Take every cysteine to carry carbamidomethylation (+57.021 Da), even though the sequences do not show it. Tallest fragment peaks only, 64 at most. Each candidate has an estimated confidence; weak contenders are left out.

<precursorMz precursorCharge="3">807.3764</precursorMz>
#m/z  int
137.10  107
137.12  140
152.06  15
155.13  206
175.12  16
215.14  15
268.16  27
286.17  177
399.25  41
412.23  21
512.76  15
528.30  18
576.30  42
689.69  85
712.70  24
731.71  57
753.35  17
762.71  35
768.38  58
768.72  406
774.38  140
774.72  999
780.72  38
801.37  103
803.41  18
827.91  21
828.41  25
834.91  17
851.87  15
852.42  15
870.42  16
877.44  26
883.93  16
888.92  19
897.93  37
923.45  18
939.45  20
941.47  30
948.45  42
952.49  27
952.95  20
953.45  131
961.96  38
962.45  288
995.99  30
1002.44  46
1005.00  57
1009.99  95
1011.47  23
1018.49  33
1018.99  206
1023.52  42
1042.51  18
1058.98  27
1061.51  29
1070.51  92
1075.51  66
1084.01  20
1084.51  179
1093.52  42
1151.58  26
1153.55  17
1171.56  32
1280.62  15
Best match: EGS[Phospho]FR[Label:13C(6)15N(4)]VTTATEQAER[Label:13C(6)15N(4)]EEIMK[Label:13C(6)15N(2)]
ID confidence: 65%
Other candidates: EGSFR[Label:13C(6)15N(4)]VTT[Phospho]ATEQAER[Label:13C(6)15N(4)]EEIMK[Label:13C(6)15N(2)] - 20%; EGSFR[Label:13C(6)15N(4)]VTTAT[Phospho]EQAER[Label:13C(6)15N(4)]EEIMK[Label:13C(6)15N(2)] - 5%
The site of the modification is ambiguous.
Organism: Homo sapiens
Annotation (best match):
155.13,y1
286.17,y2
399.25,y3
528.30,y4
412.23,y6++
952.49,y7
1023.52,y8
1151.58,y9
576.30,y9++
1280.62,y10
827.91,y14++
877.44,y15++
689.69,y17+++
137.12,y1-H2O
268.16,y2-H2O
768.38,y13-H2O++
941.47,b9-H3PO4
1042.51,b10-H3PO4
1171.56,b11-H3PO4
897.93,b16-H3PO4++
962.45,b17-H3PO4++
1002.44,b17-H2O++
1018.99,b18-H3PO4++
1058.98,b18-H2O++
1084.51,b19-H3PO4++
774.72,p-H3PO4+++
801.37,p-H2O+++
828.41,y14++ iso1

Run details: Organism: Homo sapiens. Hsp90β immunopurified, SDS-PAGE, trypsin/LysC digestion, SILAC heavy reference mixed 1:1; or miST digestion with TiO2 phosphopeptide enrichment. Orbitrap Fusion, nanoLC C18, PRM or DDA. Instrument of acquisition: Orbitrap Fusion.